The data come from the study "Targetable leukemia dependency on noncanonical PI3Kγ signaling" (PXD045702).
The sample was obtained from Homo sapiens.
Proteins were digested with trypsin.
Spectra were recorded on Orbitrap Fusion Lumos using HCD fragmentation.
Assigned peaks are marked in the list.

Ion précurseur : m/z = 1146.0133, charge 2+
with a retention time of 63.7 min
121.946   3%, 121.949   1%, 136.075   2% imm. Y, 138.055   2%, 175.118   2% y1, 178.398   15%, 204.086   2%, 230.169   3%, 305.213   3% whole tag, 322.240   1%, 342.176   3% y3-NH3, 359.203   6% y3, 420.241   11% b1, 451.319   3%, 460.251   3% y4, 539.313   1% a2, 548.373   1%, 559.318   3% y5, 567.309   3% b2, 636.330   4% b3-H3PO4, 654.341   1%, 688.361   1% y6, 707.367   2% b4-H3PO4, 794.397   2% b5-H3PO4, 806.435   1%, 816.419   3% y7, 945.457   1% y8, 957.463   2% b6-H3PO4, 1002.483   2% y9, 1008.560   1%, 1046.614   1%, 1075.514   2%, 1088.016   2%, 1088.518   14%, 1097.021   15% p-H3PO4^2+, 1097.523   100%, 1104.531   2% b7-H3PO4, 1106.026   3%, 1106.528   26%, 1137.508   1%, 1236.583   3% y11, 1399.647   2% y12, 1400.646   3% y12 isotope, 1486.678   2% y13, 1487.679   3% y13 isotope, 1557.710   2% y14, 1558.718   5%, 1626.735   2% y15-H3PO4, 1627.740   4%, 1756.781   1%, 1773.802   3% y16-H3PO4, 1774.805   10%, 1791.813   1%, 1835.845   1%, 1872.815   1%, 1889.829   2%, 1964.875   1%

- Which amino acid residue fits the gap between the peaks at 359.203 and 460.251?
  That is a gap of 101.048, so it matches threonine (T) (residue mass 101.048).

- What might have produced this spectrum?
  - (+304.21)-DFS(+79.97)ASYFSGEQEVTPSR	98%

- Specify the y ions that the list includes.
  y1, y3, y4, y5, y6, y7, y8, y9, y11, y12, y13 and y14.

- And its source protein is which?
  Centromere protein F (CENPF, P49454), residues 240 to 256.